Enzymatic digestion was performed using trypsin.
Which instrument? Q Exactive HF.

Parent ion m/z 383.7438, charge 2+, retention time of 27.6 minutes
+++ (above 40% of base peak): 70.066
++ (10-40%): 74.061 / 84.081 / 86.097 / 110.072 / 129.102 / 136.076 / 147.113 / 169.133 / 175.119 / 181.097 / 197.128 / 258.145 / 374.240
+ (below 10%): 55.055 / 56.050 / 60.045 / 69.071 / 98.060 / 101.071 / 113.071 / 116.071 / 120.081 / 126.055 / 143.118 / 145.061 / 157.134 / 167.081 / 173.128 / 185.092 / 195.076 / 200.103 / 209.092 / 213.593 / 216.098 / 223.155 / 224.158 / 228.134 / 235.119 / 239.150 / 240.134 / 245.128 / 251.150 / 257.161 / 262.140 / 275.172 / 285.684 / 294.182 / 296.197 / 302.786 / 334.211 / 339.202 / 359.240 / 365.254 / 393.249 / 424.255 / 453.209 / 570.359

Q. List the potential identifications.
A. VPPVVQK 0.99

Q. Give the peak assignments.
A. y1 = 147.113; y2 = 275.172; y3 = 374.240; y5 = 570.359; y5²⁺ = 285.684; y6²⁺ = 334.211; b2 = 197.128; b3 = 294.182; b4 = 393.249; y1-H2O = 129.102; y2-H2O = 257.161; y2-NH3 = 258.145; a2 = 169.133; a4 = 365.254; int VQ = 228.134; int PVV = 296.197; int PVVQ = 424.255; Imm-P = 70.066; Imm-K-NH3 = 84.081; Imm-Q = 101.071